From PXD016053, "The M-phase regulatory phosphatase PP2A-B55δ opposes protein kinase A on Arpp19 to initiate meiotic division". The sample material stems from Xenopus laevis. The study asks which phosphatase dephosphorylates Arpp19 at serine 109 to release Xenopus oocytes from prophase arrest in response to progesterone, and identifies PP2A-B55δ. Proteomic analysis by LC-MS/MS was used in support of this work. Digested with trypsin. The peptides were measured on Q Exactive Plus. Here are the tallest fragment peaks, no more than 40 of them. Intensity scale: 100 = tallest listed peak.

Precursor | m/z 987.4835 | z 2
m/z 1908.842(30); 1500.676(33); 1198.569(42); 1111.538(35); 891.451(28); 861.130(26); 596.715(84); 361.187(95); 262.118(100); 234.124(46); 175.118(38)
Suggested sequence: NFVISNTSGYSNSSILDR, probability 90%
Calculated monoisotopic mass: 1972.9490 Da
Explained intensity: 75%
Protein match: Protein farnesyltransferase/geranylgeranyltransferase type-1 subunit alpha (fnta.S, A9ULW7)
Taxon: Xenopus laevis
Precursor neutral mass: 1972.952 Da
Order not fixed by the main ion series: N1-F2, S5-T7, G9-Y10, S11-D17
Matched peaks:
175.118  y1
234.124  a2
262.118  b2
361.187  b3
891.451  y8
1111.538  y10
1198.569  y11
1500.676  y14